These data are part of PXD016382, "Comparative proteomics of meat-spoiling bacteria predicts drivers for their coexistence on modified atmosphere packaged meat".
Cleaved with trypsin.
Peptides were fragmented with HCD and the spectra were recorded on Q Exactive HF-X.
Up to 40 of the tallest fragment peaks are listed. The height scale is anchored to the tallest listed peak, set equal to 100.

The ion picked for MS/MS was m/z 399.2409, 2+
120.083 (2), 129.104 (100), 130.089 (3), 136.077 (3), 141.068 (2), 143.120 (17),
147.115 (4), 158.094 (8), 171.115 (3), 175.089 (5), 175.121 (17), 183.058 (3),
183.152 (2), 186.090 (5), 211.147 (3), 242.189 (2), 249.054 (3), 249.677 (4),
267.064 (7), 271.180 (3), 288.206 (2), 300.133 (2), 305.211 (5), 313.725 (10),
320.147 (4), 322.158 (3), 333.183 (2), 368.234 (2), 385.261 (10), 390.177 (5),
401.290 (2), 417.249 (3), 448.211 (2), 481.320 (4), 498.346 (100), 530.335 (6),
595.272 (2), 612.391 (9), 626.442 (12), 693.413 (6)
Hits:
  NANIPLR - 98%
Modifications: none
Mass error: +14.7 ppm
Observed mass: 796.467 Da
What each peak is:
120.083 (2) unknown, 129.104 (100) unknown, 130.089 (3) unknown, 136.077 (3) unknown, 141.068 (2) unknown, 143.120 (17) unknown,
147.115 (4) unknown, 158.094 (8) a2, 171.115 (3) unknown, 175.089 (5) unknown, 175.121 (17) y1, 183.058 (3) unknown,
183.152 (2) int IP-CO, 186.090 (5) b2, 211.147 (3) int IP, 242.189 (2) unknown, 249.054 (3) unknown, 249.677 (4) y4^2+,
267.064 (7) unknown, 271.180 (3) y2-NH3, 288.206 (2) y2, 300.133 (2) b3, 305.211 (5) unknown, 313.725 (10) unknown,
320.147 (4) unknown, 322.158 (3) unknown, 333.183 (2) unknown, 368.234 (2) y3-NH3, 385.261 (10) y3, 390.177 (5) unknown,
401.290 (2) unknown, 417.249 (3) unknown, 448.211 (2) unknown, 481.320 (4) y4-NH3, 498.346 (100) y4, 530.335 (6) unknown,
595.272 (2) unknown, 612.391 (9) y5, 626.442 (12) unknown, 693.413 (6) unknown